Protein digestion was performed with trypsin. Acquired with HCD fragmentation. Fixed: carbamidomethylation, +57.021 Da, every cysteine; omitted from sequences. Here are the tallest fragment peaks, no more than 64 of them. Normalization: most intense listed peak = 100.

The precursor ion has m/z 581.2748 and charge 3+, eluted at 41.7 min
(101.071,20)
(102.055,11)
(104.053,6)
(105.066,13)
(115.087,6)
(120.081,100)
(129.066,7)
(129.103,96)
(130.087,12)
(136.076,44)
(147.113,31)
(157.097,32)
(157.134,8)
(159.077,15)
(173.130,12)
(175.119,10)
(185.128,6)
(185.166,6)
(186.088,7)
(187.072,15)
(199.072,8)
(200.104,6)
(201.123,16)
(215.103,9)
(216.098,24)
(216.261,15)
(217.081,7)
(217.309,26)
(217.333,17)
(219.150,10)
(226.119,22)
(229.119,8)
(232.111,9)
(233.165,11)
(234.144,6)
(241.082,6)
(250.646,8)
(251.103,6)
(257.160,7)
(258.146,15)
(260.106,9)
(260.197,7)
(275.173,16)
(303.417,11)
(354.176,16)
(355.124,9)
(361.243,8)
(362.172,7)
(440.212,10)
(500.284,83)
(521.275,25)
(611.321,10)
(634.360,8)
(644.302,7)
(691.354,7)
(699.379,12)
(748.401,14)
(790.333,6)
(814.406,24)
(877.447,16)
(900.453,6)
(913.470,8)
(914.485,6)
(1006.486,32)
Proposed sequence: SQSESYFVDAQPQQK
Probability correct: 99%
Lower-ranked matches: none
PTMs: none | Formula: C75H112N20O28 | Precursor mass error: +4.1 ppm | Intensity explained: 53% | Backbone bonds with an ion: 7 of 14 | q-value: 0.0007 | Observed mass: 1740.803 Da
Fragment assignments: 101.071 -> immonium Q; 102.055 -> immonium E; 120.081 -> immonium F; 129.103 -> y1-H2O; 130.087 -> y1-NH3; 136.076 -> immonium Y; 147.113 -> y1; 199.072 -> b2-NH3; 216.098 -> b2; 250.646 -> y4++; 257.160 -> y2-H2O; 258.146 -> y2-NH3; 275.173 -> y2; 354.176 -> internal QPQ; 362.172 -> internal FVD; 500.284 -> y4; 611.321 -> y5-NH3; 699.379 -> y6; 814.406 -> y7; 913.470 -> y8